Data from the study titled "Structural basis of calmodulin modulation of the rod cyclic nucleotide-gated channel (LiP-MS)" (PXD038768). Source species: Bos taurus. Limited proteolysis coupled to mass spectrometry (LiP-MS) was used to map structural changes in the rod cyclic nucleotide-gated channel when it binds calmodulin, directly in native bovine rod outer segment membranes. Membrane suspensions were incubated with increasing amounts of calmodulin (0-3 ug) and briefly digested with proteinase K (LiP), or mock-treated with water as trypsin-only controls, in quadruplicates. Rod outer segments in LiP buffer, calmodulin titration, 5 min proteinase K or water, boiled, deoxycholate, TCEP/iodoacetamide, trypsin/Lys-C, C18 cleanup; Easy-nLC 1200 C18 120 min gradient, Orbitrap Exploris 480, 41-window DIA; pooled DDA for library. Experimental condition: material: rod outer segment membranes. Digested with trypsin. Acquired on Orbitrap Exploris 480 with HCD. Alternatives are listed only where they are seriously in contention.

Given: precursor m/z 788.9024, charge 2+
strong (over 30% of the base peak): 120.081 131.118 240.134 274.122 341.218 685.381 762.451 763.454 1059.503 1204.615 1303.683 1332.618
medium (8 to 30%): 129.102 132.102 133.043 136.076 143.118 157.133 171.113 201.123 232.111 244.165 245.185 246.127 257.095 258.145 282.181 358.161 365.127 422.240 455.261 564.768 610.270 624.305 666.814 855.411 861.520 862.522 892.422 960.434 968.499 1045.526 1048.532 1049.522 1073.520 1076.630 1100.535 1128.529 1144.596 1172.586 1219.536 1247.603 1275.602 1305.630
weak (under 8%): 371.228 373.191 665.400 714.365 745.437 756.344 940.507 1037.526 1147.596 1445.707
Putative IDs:
  LC[Carbamidomethyl]VGVRPGEC[Carbamidomethyl]FGLL 99%
Precursor error: +0.1 ppm; Matched intensity: 44%; Backbone bonds with an ion: 10 of 13
Fragment matches:
120.081 imm. F
132.102 y1
133.043 imm. C(cam)
245.185 y2
246.127 a2
274.122 b2
365.127 int C[Carbamidomethyl]FG
373.191 b3
564.768 b10++
666.814 b12++
685.381 b6
892.422 y8
940.507 a9
968.499 b9
1048.532 y9
1100.535 a10
1128.529 b10
1147.596 y10
1204.615 y11
1247.603 a11
1275.602 b11
1303.683 y12
1332.618 b12
1445.707 b13